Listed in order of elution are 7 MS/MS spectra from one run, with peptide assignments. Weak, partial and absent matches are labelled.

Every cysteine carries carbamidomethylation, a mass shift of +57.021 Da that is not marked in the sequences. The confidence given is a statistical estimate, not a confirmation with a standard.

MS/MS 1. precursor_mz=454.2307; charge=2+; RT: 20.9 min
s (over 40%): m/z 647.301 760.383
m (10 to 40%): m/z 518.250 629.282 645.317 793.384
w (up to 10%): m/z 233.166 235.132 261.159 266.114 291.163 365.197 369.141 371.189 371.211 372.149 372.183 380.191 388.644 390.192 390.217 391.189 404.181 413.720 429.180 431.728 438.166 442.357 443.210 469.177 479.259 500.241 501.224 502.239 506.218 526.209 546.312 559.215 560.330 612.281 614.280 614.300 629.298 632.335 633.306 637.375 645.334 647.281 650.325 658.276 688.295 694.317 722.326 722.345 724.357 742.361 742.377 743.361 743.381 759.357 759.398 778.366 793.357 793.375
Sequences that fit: {"FLEQQN(deam)K": "60%", "FLEQQ(deam)NK": "35%"}
Peak assignments (top candidate):
y3: 390.19
y4: 518.25
y5: 647.30
y6: 760.38
b2: 261.16
y4-17: 501.22
y5-18: 629.28
y6-18: 742.38
y6-17: 743.36
y6-17(2+): 372.18
b4-18: 500.24
b5-17: 629.30
a2: 233.17
internal-LEQ: 371.19
internal-QQN(deam): 372.15

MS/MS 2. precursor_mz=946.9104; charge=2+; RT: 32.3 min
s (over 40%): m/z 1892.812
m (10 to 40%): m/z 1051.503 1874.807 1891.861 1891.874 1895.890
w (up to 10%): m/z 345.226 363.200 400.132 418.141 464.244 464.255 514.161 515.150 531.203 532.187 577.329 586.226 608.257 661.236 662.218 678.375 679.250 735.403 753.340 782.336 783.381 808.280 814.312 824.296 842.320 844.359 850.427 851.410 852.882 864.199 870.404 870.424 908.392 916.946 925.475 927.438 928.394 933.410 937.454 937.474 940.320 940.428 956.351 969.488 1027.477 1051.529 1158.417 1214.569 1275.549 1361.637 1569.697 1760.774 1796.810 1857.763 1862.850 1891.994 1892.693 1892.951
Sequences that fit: {"MGGGN(deam)NFYNSDGTLTSTR": "85%"}
Error: +3.0 ppm
Cleavages seen: 12 of 17
Peak assignments:
y3: 363.20
y4: 464.24
y5: 577.33
y6: 678.38
y7: 735.40
y8: 850.43
y9: 937.45
y10: 1051.50
y11: 1214.57
y12: 1361.64
y16(2+): 852.88
b5: 418.14
b6: 532.19
b7: 679.25
b8: 842.32
b9: 956.35
b11: 1158.42
y16-17(2+): 844.36
b5-18: 400.13
b6-17: 515.15
b7-18: 661.24
b7-17: 662.22
b8-18: 824.30
precursor: 1892.81

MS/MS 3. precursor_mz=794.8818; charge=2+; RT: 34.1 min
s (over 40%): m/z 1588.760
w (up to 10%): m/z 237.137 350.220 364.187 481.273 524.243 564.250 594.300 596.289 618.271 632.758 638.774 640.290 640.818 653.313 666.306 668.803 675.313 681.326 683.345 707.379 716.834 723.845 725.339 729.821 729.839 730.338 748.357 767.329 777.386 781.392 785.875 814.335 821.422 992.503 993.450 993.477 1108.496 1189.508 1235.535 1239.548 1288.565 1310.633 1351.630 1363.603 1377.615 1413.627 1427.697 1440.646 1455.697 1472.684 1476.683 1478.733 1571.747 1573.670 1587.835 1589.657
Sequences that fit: {"HVIMDGN(deam)NLGFTGGR": "80%", "HVIMDGNN(deam)LGFTGGR": "10%"}
Peak assignments (top candidate):
y6: 594.30
y7: 707.38
y8: 821.42
y10: 993.48
y11: 1108.50
y12: 1239.55
b2: 237.14
b3: 350.22
b5: 596.29
b6: 653.31
precursor-18(2+): 785.88
precursor: 1588.76

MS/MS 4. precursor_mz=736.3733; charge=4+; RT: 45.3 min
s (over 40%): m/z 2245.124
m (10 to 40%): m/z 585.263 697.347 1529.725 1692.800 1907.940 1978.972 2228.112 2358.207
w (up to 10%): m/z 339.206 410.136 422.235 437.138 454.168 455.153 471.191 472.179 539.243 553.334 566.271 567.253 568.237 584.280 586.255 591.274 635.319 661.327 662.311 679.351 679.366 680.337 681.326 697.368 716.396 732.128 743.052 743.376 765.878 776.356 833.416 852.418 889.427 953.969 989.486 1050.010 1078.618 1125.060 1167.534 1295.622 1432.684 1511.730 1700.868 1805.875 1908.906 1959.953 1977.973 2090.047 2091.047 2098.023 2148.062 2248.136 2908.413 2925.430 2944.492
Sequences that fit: {"QNN(deam)NLIPGIATLYPHKYDIDANNQSK": "30%", "QN(deam)NNLIPGIATLYPHKYDIDANNQSK": "30%", "QNNN(deam)LIPGIATLYPHKYDIDANNQSK": "25%", "Q(deam)NNNLIPGIATLYPHKYDIDANNQSK": "10%"}
From protein: T9SS C-terminal target domain-containing protein (D1632_04235, A0A3M7LEM2)
Location: 186-211
Peak assignments (top candidate):
y6: 661.33
y7: 776.36
y10: 1167.53
y11: 1295.62
y12: 1432.68
y13: 1529.73
y14: 1692.80
y15: 1805.88
y16(2+): 953.97
y17: 1977.97
y17(2+): 989.49
y18: 2091.05
y19: 2148.06
y20: 2245.12
y21: 2358.21
b4: 472.18
b5: 585.26
b8: 852.42
y13-18: 1511.73
y17-18: 1959.95
y20-17: 2228.11
b4-18: 454.17
b4-17: 455.15
b5-18: 567.25
b5-17: 568.24
b6-18: 680.34
b6-17: 681.33
internal-PGIATL: 553.33

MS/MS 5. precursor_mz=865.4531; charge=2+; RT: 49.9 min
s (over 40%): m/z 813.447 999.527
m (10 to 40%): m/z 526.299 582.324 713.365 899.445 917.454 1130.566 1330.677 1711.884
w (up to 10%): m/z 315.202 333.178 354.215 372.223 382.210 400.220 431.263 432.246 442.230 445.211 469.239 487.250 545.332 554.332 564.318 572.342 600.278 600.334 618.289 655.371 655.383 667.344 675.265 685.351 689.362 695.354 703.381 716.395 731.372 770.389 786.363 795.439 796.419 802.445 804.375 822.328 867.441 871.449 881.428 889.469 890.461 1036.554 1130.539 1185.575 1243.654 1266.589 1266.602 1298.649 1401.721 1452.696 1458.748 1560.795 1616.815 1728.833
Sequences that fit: {"LGTGASLMWPGNIVQ(deam)GK": "95%"}
Error: +2.7 ppm
Cleavages seen: 12 of 16
Peak assignments:
y3: 333.18
y4: 432.25
y5: 545.33
y7: 716.40
y8: 813.45
y9: 999.53
y10: 1130.57
y11: 1243.65
y12: 1330.68
y13: 1401.72
y14: 1458.75
y16: 1616.82
b5: 400.22
b6: 487.25
b7: 600.33
b8: 731.37
b9: 917.45
b12: 1185.58
b13: 1298.65
y8-17: 796.42
b5-18: 382.21
b6-18: 469.24
b7-18: 582.32
b8-18: 713.37
b9-18: 899.45
a5: 372.22
a7: 572.34
a8: 703.38

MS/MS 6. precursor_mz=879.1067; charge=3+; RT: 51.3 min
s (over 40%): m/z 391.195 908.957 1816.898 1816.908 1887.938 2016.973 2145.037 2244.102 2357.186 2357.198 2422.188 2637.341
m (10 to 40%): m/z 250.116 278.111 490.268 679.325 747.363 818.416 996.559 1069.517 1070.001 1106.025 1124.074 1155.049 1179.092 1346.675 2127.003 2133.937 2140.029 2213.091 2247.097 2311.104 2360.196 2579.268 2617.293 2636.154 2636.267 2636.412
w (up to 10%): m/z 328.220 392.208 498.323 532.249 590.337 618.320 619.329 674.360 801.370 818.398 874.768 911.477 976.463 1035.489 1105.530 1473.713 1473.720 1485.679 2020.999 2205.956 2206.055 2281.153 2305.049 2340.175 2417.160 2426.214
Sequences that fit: {"NYIVQEAPIMEPELQ(deam)AKFPEMR isolated at M+1": "60%"}
Peak assignments:
y4: 532.25
y5: 679.33
y11: 1346.68
y15: 1816.90
y15(2+): 908.96
y16: 1887.94
y17: 2016.97
y18: 2145.04
y19: 2244.10
y20: 2357.19
y20(2+): 1179.09
b2: 278.11
b3: 391.20
b4: 490.27
b5: 618.32
b6: 747.36
b7: 818.40
y18-18: 2127.00
y20-17: 2340.18
b7-17: 801.37
b20-18: 2311.10
a2: 250.12
b5 iso1: 619.33

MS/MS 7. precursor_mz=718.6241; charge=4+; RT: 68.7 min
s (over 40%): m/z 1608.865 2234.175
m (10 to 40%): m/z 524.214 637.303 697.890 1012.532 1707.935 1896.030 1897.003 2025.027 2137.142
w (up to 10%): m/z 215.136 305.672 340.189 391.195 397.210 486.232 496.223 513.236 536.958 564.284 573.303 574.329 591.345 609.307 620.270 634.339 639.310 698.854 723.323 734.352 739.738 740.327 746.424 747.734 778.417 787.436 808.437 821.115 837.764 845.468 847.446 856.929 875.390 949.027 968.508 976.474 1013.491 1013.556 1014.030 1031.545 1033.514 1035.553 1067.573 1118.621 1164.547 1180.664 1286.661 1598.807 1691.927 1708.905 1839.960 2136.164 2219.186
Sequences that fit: {"M(ox)VNYIPIEGMVSQNVLNKIHN(deam)IQ(deam)AK": "30%", "M(ox)VNYIPIEGMVSQNVLN(deam)KIHNIQ(deam)AK": "30%", "M(ox)VNYIPIEGMVSQNVLN(deam)KIHN(deam)IQAK": "20%"}
From protein: Uncharacterized protein (D1631_02835, A0A3M7TBQ4)
Location: 167-191
Peak assignments (top candidate):
y9: 1067.57
y10: 1180.66
y14: 1608.87
y14(3+): 536.96
y15: 1707.94
y17: 1896.03
y18: 2025.03
y22(3+): 837.76
b4: 524.21
b5: 637.30
b6: 734.35
b7: 847.45
b8: 976.47
b9: 1033.51
b10: 1164.55
y15-18(2+): 845.47
b5-64: 573.30
b5-17: 620.27
a4: 496.22
a5: 609.31
internal-NYI: 391.20
internal-PIEG: 397.21

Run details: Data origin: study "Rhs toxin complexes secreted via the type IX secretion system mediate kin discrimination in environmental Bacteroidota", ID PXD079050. The sample originates from Chryseobacterium nematophagum. Sample details: material: culture supernatant (secreted proteins); genotype: wild type; time: overnight culture; extract: TCA precipitation. The proteins were cleaved with trypsin. The instrument was timsTOF HT.